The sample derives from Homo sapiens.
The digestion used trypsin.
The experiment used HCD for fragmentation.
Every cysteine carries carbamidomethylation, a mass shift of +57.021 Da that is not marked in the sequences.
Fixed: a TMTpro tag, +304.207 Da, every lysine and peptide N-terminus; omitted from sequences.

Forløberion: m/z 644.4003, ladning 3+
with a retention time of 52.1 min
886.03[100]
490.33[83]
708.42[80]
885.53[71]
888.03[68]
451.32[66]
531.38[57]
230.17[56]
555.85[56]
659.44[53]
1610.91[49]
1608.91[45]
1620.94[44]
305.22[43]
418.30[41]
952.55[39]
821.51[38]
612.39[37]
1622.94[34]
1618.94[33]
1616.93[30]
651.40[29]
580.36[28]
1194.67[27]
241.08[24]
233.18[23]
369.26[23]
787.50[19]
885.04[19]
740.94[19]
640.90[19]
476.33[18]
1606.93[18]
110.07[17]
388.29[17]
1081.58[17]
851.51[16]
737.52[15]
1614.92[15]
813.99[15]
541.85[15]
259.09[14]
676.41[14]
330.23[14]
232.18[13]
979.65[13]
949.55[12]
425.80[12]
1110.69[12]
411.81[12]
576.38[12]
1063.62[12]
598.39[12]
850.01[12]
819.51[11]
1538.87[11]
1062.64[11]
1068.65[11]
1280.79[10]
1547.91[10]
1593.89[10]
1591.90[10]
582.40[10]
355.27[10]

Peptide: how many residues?
9 residues in total.

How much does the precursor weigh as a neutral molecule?
1930.179 Da, where the mass equals 3 times (m/z − 1.00728).

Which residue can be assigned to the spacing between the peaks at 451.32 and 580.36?
Between the peaks lies a gap of 129.04, matching glutamate (E), for which the residue mass is 129.04.

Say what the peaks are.
y1 at 451.32; y2 at 580.36; y3 at 651.40; y4 at 708.42; y5 at 821.51; y6 at 952.55; y7 at 1081.58; y8 at 1194.67; b1 at 737.52; b1++ at 369.26; b2++ at 425.80; b3 at 979.65; b3++ at 490.33; b4 at 1110.69; b4++ at 555.85; b5++ at 612.39; b6 at 1280.79; b6++ at 640.90; b7++ at 676.41; b8++ at 740.94; intact tag at 305.22

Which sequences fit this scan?
1. KLEMLGAEK (confidence 0.99)